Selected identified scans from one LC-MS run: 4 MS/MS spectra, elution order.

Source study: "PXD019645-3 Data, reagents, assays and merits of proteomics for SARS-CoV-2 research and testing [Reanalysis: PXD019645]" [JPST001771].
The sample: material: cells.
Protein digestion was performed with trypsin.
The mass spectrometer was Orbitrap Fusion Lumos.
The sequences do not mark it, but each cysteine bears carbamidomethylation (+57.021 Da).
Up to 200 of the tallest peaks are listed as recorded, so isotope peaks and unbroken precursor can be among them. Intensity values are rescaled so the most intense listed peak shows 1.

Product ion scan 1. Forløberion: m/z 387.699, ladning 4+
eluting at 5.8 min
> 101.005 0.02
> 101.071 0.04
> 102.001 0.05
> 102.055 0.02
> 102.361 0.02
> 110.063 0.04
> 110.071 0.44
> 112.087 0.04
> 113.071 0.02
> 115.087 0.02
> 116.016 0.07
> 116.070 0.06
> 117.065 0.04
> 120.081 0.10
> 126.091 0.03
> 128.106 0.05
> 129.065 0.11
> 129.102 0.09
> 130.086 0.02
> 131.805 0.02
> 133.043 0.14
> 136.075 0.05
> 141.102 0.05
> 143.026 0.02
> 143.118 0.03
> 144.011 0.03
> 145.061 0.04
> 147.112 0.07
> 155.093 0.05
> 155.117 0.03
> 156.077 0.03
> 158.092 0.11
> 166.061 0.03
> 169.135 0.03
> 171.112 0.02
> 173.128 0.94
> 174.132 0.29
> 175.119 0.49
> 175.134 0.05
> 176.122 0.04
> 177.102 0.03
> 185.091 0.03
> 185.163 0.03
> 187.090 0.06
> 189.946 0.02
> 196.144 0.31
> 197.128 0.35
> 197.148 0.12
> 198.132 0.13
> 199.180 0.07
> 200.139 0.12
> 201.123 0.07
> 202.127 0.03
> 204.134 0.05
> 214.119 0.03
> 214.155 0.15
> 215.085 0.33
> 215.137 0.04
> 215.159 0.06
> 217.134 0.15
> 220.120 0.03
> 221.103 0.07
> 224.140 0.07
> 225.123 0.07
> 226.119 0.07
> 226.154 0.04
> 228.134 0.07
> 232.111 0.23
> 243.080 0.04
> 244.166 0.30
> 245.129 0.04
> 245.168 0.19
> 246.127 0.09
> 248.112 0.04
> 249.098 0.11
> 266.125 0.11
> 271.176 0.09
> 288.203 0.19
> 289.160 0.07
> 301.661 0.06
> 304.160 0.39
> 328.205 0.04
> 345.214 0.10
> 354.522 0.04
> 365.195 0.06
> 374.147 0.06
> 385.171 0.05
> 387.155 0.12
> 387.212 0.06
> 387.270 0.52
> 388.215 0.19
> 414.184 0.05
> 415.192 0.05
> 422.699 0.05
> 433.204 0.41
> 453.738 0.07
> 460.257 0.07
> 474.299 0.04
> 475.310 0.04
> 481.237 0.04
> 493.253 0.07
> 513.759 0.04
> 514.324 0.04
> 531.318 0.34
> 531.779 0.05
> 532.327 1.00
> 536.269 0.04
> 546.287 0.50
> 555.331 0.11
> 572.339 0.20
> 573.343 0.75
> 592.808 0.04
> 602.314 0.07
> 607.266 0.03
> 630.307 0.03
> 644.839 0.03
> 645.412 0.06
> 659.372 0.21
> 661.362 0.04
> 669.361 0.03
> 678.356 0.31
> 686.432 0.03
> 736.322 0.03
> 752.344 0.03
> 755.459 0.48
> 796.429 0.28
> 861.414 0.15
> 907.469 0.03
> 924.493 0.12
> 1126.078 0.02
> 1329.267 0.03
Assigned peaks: 101.07 imm. Q, 102.06 imm. E, 110.07 imm. H, 112.09 imm. R-NH3, 133.04 a1, 158.09 y1-NH3, 175.12 y1, 176.12 y1 isotope, 232.11 a2, 304.16 y2, 354.52 y8 3+, 365.20 NIH internal, 374.15 b3, 415.19 y3-H2O, 433.20 y3, 453.74 y7-H2O 2+, 493.25 NIHQ internal, 546.29 y4, 607.27 b5-NH3, 644.84 y10 2+, 659.37 y5, 752.34 b6, 796.43 y6, 907.47 y7-NH3, 924.49 y7
Matches:
#1 CVNIHQHLLEER [99%]
Modified residues: only the fixed ones | Bonds covered: 10 of 11

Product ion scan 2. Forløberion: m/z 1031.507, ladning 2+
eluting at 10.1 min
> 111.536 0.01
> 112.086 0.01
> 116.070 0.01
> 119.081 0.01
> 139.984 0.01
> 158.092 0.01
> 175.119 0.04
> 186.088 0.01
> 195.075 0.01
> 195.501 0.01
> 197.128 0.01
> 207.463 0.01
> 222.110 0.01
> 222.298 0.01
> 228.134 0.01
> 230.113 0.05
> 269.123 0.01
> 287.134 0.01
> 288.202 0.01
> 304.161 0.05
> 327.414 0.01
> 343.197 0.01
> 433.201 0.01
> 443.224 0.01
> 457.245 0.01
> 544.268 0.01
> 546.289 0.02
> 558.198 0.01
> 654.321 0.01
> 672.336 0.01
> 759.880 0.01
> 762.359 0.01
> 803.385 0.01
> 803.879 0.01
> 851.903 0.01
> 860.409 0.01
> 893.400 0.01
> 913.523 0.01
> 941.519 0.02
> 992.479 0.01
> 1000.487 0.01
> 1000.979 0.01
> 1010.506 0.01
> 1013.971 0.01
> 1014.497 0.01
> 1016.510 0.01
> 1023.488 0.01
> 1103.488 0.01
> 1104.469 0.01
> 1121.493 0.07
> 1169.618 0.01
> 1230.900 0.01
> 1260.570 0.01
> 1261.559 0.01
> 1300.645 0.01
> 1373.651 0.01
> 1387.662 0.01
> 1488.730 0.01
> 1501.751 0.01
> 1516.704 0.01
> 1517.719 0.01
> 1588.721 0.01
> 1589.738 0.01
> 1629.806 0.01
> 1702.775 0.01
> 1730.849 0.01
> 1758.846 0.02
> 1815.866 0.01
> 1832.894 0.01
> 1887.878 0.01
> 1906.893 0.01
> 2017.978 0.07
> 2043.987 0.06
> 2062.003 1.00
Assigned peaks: 112.09 imm. R-NH3, 158.09 y1-NH3, 175.12 y1, 230.11 b2, 287.13 y2-NH3, 304.16 y2, 343.20 b3, 433.20 y3, 443.22 QINS internal, 457.25 b4, 544.27 b5, 546.29 y4, 654.32 b6-H2O, 672.34 b6, 759.88 y12 2+, 762.36 y6, 803.39 y13 2+, 851.90 y14-NH3 2+, 860.41 y14 2+, 893.40 y7, 913.52 a8, 941.52 b8, 1103.49 y9-H2O, 1104.47 y9-NH3, 1121.49 y9, 1169.62 b10, 1260.57 y10-NH3, 1300.65 b11, 1373.65 y11-NH3, 1629.81 b14, 1702.78 y14-NH3, 1730.85 a15, 1758.85 b15, 1815.87 y15-NH3, 1832.89 y15, 1887.88 b16, 2062.00 p
Matches:
#1 TQINSQLRPMMSELEER [90%]
Modified residues: none | Bonds covered: 12 of 16

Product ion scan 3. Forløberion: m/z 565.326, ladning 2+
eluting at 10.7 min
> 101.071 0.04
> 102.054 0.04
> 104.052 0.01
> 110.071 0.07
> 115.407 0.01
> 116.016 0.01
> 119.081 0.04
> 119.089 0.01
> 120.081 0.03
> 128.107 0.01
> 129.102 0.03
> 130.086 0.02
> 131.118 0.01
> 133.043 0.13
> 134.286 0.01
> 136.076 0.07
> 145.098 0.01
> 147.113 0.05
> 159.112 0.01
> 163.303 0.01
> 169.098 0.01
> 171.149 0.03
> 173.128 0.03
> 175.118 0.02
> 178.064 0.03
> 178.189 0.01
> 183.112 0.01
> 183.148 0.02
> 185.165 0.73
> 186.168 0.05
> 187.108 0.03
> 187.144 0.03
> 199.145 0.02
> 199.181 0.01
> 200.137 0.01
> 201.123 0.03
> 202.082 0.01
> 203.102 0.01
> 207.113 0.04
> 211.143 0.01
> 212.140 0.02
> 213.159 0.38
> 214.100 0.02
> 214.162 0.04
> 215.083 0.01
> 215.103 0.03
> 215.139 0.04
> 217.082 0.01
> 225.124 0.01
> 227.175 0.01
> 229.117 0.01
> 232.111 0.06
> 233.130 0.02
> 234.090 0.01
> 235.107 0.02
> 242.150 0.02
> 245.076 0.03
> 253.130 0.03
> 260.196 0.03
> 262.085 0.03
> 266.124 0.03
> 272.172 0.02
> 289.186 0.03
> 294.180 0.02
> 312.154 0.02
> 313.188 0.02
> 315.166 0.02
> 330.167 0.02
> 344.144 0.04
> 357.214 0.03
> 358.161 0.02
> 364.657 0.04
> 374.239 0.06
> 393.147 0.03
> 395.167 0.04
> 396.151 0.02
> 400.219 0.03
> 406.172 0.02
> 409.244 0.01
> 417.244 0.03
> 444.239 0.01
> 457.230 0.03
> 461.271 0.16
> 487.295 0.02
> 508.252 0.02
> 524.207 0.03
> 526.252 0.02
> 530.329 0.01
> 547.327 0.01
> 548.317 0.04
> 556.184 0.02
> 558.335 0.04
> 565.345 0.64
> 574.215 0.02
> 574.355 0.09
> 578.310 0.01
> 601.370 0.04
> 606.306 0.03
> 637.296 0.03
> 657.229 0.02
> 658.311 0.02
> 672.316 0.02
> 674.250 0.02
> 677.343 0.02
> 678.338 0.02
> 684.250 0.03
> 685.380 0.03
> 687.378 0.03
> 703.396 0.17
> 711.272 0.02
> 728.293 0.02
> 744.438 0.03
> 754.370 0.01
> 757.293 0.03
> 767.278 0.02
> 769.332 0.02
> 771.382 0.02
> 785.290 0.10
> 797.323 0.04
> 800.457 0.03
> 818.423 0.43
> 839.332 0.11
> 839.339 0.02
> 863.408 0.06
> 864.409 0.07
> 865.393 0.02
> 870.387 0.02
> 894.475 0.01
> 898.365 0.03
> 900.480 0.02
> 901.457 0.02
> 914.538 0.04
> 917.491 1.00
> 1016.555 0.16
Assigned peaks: 102.05 imm. E, 129.10 y1-H2O, 130.09 y1-NH3, 147.11 y1, 171.15 VV-CO internal, 173.13 LS-CO internal, 183.11 LS-H2O internal, 185.17 a2, 186.17 a2 isotope, 187.11 VD-CO internal, 199.15 VV internal, 201.12 LS internal, 202.08 SN internal, 213.16 b2, 214.16 b2 isotope, 215.10 VD internal, 217.08 DE-CO internal, 245.08 DE internal, 260.20 y2, 312.15 ELS-H2O internal, 315.17 LSN internal, 330.17 ELS internal, 344.14 VDE internal, 357.21 y3-NH3, 358.16 DEL internal, 374.24 y3, 409.24 b4-H2O, 457.23 VDEL internal, 461.27 y4, 574.36 y5, 685.38 y6-H2O, 703.40 y6, 818.42 y7, 917.49 y8, 1016.56 y9
Matches:
#1 IVVDELSNLK [99%]
Modified residues: none | Bonds covered: 9 of 9

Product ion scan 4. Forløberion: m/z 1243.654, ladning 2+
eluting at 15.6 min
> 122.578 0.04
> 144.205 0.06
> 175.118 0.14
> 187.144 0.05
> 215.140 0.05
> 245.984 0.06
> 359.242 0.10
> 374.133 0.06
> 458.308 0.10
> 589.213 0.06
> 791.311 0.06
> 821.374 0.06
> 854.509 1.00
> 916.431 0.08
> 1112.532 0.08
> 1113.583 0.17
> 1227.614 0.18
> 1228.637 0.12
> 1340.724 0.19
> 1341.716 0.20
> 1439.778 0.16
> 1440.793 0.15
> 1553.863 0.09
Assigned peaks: 175.12 y1, 187.14 a2, 215.14 b2, 359.24 y3, 374.13 NGSD internal, 458.31 y4, 854.51 y8, 916.43 b9-H2O, 1113.58 y11, 1227.61 y12, 1340.72 y13, 1341.72 y13 isotope, 1439.78 y14, 1440.79 y14 isotope
Matches:
#1 TLSSSDTELLVLNGSDPVAEVAIR [90%]
Modified residues: none | Bonds covered: 9 of 23